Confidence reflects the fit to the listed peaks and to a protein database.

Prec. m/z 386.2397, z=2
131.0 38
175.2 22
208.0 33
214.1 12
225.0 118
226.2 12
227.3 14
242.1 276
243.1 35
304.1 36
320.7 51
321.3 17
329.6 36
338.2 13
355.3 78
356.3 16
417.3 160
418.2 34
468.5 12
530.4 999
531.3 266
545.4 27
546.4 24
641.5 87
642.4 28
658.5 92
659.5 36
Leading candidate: IGALIER
Confidence: low
Could also be: LGALLER, low
Assignments under the best match: y1 175.2 | b3 242.1 | y2 304.1 | b4 355.3 | b4 M+1 356.3 | y3 417.3 | y3 M+1 418.2 | y4 530.4 | y4 M+1 531.3 | y6-NH3 641.5 | y6-NH3 M+1 642.4 | y6 658.5 | y6 M+1 659.5

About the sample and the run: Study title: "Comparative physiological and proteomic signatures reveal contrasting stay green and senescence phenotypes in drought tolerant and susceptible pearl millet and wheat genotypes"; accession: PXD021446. The study's record names Triticum aestivum and [Pennisetum] glaucum subsp. monodii. The sample: extract: total protein, SDS-PAGE pre-fractionated, in-gel tryptic digest. For digestion, trypsin was used. Note that the data were acquired on LTQ Orbitrap Elite with CID fragmentation. Expect fragment mass errors of up to 0.5 m/z.